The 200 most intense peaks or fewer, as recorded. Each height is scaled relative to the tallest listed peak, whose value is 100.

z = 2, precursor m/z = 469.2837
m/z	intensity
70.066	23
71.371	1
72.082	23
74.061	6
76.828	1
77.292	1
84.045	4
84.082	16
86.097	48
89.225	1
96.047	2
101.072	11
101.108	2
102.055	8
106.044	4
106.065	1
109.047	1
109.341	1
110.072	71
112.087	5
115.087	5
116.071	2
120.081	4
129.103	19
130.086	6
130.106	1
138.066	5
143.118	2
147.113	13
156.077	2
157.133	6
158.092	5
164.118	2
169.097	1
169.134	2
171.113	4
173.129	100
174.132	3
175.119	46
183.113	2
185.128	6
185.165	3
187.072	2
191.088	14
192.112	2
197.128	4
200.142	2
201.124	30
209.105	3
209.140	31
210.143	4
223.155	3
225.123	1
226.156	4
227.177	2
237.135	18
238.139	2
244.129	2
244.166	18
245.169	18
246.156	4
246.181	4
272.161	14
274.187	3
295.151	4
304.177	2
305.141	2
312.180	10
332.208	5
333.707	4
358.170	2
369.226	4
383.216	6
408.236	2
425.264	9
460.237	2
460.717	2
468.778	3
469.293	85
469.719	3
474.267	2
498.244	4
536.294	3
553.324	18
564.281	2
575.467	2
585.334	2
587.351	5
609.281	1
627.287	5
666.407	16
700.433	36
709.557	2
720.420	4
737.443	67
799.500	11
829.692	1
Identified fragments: y1 +R = 175.119, y2 +H = 312.180, y3 +L = 425.264, y4 +Q = 553.324, y5 +L = 666.407, y5++ = 333.707, y6 +A = 737.443, y6++ = 369.226, b2 +TV = 201.124, b3 +A = 272.161, y1-NH3 = 158.092, y2-NH3 = 295.151, y3-NH3 = 408.236, y4-NH3 = 536.294, y6-NH3 = 720.420, b2-H2O = 183.113, a1 = 74.061, a2 = 173.129, a3 = 244.166, int(VA-CO) = 143.118, int(AL-CO) = 157.133, int(VA) = 171.113, int(AL) = 185.128, Imm-V = 72.082, Imm-Q-NH3 = 84.045, Imm-L/I = 86.097, Imm-Q = 101.072, Imm-H = 110.072, Imm-R-NH3 = 112.087, a2 isotope = 174.132
Peptide: TVALQLHR
Match confidence: firm
PTMs: none | Chemical formula: C41H72N14O11 | Mass error: +2.5 ppm | Bonds covered: 6 of 7 | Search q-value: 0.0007 | Protein match: DUF1611 domain-containing protein (SRIMR7_33125, A0ABY3Z9L2) | Residues: 186-193 | Residues whose order the peaks leave open: T1-V2

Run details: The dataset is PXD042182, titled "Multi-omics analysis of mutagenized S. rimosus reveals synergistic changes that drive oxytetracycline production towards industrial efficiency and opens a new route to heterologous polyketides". Species of origin: Streptomyces rimosus subsp. rimosus. Recorded for this sample: material: cells. Proteolytic enzyme: trypsin. Instrument for these spectra: Q Exactive HF. Note that fragments of known charge are reported as if singly charged.